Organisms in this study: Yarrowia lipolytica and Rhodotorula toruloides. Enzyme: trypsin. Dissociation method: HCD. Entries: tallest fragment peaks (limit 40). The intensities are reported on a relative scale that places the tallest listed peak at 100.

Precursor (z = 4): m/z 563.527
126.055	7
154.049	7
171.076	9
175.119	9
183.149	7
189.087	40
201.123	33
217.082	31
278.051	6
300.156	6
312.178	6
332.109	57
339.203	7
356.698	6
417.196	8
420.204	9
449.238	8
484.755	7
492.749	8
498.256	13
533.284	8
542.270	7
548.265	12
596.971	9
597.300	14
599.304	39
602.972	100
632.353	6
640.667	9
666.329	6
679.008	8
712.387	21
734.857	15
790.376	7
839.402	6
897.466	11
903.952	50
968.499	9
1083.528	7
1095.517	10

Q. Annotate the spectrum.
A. 175.119 -> y1 +R; 312.178 -> y2 +H; 498.256 -> y3 +W; 599.304 -> y4 +T; 300.156 -> y4^2+; 712.387 -> y5 +I; 356.698 -> y5^2+; 897.466 -> y7 +GQ; 449.238 -> y7^2+; 968.499 -> y8 +A; 484.755 -> y8^2+; 1083.528 -> y9 +N(+0.98); 542.270 -> y9^2+; 666.329 -> y11^2+ +TF; 734.857 -> y12^2+ +H; 903.952 -> y15^2+ +PLQ; 602.972 -> y15^3+; 640.667 -> y16^3+ +I; 679.008 -> y17^3+ +D; 217.082 -> b2 +SE; 332.109 -> b3 +D; 790.376 -> y13-NH3^2+; 189.087 -> a2; 339.203 -> PLQ internal

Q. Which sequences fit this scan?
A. SEDIPLQHTFN(+0.98)AGQITWHR
Confidence: 99%
Other possibilities: none found